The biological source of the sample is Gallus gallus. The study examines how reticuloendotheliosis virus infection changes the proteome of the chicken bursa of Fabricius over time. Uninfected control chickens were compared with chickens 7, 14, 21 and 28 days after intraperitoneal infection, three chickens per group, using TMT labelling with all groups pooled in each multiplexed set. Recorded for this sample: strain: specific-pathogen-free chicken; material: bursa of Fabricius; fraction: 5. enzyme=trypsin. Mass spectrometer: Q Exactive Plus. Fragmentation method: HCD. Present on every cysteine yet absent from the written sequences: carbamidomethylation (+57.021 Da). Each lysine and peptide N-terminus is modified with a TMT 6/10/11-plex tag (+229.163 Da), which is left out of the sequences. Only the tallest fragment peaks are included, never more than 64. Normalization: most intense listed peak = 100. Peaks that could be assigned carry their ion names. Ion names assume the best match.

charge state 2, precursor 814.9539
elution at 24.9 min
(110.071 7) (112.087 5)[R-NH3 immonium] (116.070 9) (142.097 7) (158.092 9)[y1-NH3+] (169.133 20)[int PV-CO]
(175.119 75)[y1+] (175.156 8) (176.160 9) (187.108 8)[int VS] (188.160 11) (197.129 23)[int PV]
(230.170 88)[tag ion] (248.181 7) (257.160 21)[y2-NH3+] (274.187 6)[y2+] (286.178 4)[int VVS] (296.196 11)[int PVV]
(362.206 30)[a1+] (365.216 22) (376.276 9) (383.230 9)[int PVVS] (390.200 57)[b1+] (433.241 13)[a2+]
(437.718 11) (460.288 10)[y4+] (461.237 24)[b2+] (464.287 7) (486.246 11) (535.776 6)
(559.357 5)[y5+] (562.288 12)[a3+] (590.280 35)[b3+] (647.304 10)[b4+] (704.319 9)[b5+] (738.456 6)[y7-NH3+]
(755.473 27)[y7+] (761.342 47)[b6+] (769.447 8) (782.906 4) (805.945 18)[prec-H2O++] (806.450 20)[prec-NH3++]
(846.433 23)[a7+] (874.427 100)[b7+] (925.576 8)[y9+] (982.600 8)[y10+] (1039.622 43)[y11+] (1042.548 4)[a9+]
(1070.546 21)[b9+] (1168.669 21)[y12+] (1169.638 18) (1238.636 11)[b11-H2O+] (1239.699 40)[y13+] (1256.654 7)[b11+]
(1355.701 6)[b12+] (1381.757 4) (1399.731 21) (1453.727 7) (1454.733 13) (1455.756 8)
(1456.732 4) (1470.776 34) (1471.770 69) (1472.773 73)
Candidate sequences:
1) CAEGGGLPVVSVVR, 99%
PTMs: only the fixed ones | Elemental formula: C67[13C]4H122N19[15N]O21S | Theoretical neutral mass: 1627.8919 Da | Precursor error: +0.8 ppm | Source protein: Exosome complex component CSL4 (EXOSC1, A0A8V0ZFF0) | Location: 43-56 | Neutral mass: 1627.893 Da | Residues the ladder does not order: P8-V9